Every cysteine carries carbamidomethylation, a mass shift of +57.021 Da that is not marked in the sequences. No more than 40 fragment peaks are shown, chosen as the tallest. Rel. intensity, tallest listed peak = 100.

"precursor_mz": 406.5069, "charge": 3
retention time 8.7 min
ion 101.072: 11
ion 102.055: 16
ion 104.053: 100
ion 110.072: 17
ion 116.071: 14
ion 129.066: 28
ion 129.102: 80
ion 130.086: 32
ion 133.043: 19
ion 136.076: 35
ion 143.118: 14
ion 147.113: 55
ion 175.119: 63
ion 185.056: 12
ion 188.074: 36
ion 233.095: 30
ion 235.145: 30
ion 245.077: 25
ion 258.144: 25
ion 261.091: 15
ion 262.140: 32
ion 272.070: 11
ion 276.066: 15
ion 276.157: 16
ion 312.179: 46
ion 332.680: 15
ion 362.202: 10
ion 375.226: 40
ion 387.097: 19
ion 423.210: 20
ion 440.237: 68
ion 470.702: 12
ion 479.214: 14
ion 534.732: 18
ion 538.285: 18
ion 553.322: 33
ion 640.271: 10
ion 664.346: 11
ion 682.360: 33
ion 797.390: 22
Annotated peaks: 175.119 = y1 +R, 312.179 = y2 +H, 440.237 = y3 +Q, 553.322 = y4 +I, 682.360 = y5 +E, 797.390 = y6 +D, 479.214 = y7^2 +C, 261.091 = b2 +ME, 423.210 = y3-17, 332.680 = y5-18^2, 470.702 = y7-17^2, 534.732 = y8-18^2, 233.095 = a2, 245.077 = int(DE), 276.066 = int(CD), 101.072 = Imm-Q, 102.055 = Imm-E, 104.053 = Imm-M, 110.072 = Imm-H, 133.043 = Imm-C(cam)
Rank 1: MECDEIQHR, 0.99
Error: +2.0 ppm
Explained intensity: 53%
Bond coverage: 7 of 8
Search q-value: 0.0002
From protein: Leucine-rich repeat-containing protein DDB_G0290503 isoform X1 (LOC106569441, A0ABM3CUI0)
Position in protein: 2053-2061
Measured neutral mass: 1216.499 Da

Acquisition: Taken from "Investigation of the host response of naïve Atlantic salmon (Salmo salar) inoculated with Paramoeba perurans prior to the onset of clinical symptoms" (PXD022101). Origin (species): Salmo salar. Recorded for this sample: material: blood serum. Protein digestion was performed with trypsin. Mass spectrometer Q Exactive, fragmentation HCD.